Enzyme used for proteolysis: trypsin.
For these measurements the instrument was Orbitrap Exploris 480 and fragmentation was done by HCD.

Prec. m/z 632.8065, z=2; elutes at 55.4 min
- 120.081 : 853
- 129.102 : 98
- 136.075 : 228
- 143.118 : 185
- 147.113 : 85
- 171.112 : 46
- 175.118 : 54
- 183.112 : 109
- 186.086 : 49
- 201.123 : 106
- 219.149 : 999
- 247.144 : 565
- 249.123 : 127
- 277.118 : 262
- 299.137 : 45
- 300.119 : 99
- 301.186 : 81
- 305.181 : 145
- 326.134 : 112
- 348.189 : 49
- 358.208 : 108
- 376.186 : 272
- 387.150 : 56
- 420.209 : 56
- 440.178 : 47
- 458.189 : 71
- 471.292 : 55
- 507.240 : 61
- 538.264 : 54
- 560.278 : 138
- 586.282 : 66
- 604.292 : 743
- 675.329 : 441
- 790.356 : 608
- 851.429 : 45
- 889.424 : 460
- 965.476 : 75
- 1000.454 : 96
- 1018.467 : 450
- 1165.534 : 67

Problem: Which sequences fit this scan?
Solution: VFEVDAPSDSAK (99%)

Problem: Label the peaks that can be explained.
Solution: y1 = 147.113 | y3 = 305.181 | y4 = 420.209 | y5 = 507.240 | y6 = 604.292 | y7 = 675.329 | y8 = 790.356 | y9 = 889.424 | y10 = 1018.467 | y11 = 1165.534 | b2 = 247.144 | b3 = 376.186 | y1-18 = 129.102 | y2-17 = 201.123 | y6-18 = 586.282 | y10-18 = 1000.454 | a2 = 219.149 | a3 = 348.189 | int(FE-28) = 249.123 | int(FE) = 277.118 | int(PSD) = 300.119 | int(PSDS) = 387.150 | int(PSDSA) = 458.189 | imm F = 120.081

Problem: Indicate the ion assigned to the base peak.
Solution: m/z 219.149 corresponds to a2, i.e. the first 2 residues (VF), charge 1+, minus CO.

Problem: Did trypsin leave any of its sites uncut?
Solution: None were missed.